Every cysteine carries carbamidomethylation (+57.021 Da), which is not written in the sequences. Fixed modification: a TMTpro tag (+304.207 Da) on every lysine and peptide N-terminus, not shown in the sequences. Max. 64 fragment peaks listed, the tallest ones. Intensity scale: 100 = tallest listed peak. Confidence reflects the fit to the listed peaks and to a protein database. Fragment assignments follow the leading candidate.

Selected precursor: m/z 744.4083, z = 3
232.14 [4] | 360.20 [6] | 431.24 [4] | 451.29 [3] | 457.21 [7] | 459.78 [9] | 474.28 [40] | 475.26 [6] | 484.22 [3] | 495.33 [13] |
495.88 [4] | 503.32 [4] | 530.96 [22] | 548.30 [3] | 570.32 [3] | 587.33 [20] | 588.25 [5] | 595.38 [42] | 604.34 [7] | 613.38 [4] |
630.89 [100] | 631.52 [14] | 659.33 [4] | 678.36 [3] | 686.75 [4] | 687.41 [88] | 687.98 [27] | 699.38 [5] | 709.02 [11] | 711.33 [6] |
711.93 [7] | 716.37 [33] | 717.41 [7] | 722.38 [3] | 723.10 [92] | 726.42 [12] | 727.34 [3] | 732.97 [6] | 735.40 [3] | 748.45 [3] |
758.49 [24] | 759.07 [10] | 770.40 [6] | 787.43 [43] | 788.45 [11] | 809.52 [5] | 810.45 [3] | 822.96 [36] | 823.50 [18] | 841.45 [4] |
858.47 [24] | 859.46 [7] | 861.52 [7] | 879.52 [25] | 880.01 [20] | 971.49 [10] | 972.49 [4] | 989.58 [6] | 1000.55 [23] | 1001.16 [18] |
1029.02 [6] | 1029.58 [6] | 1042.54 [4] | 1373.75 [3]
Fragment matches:
232.14	y2 +GR
360.20	y3 +Q
474.28	y4 +N
587.33	y5 +L
716.37	y6 +E
787.43	y7 +A
858.47	y8 +A
971.49	y9 +I
1042.54	y10 +A
748.45	b4
861.52	b5 +L
459.78	b6 2+ +G
989.58	b7 +A
495.33	b7 2+
530.96	b8 2+ +A
595.38	b9 2+ +E
630.89	b10 2+ +A
1373.75	b11 +I
687.41	b11 2+
723.10	b12 2+ +A
758.49	b13 2+ +A
822.96	b14 2+ +E
879.52	b15 2+ +L
1000.55	b17 2+ +NQ
1029.02	b18 2+ +G
457.21	y4-NH3
570.32	y5-NH3
699.38	y6-NH3
770.40	y7-NH3
841.45	y8-NH3
678.36	b11-H2O 2+
475.26	y4 M+1
588.25	y5 M+1
717.41	y6 M+1
788.45	y7 M+1
859.46	y8 M+1
972.49	y9 M+1
Candidates: {"CVALLGAAEAIAAELNQGR": "very high, 99%"}
Theoretical neutral mass: 2230.2064 Da | Share of listed intensity explained: 78% | Backbone bonds with an ion: 15 of 18 | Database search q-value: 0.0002

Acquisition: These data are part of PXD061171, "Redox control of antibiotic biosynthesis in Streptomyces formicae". The sample was sourced from Streptomyces formicae. Proteolysis: trypsin. Acquisition: CID on Orbitrap Eclipse. MS2 resolution: low (0.5 m/z tolerance).